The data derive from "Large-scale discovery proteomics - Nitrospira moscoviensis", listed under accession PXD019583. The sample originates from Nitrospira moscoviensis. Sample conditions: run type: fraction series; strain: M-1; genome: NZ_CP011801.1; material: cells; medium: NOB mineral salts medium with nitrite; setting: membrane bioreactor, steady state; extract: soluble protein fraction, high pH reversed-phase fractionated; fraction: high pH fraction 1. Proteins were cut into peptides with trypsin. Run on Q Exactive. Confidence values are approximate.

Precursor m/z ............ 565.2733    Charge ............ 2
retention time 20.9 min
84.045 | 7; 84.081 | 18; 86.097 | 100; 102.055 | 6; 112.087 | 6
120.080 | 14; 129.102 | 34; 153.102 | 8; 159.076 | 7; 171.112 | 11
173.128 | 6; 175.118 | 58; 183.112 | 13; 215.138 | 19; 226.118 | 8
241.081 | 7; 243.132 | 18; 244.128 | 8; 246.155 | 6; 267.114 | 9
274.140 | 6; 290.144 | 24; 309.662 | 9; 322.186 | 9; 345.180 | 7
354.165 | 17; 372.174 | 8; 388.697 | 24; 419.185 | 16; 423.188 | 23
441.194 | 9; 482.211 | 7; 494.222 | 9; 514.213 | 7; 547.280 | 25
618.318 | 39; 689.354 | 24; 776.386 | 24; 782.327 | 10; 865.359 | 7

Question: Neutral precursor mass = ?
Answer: In daltons, 1128.532, from (m/z − 1.00728) × 2.

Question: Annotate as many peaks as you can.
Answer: 175.12 = y1 +R; 290.14 = y2 +D; 419.19 = y3 +E; 547.28 = y4 +K; 618.32 = y5 +A; 309.66 = y5++; 689.35 = y6 +A; 345.18 = y6++; 776.39 = y7 +S; 388.70 = y7++; 241.08 = b2 +[Gln->pyro-Glu]-QE; 354.17 = b3 +L; 441.19 = b4 +S; 423.19 = b4-H2O; 494.22 = b5-H2O; 84.05 = a1; 159.08 = int. SA; 215.14 = int. EL-CO; 243.13 = int. EL; 84.08 = K-NH3 immonium; 86.10 = L/I immonium; 102.06 = E immonium; 112.09 = R-NH3 immonium

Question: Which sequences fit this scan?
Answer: {"[Gln->pyro-Glu]-QELSAAKEDR": 0.99}

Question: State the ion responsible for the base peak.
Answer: m/z 86.097 represents L/I immonium, namely the immonium ion of leucine or isoleucine.

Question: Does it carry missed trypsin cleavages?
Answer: It contains 1, located after K7.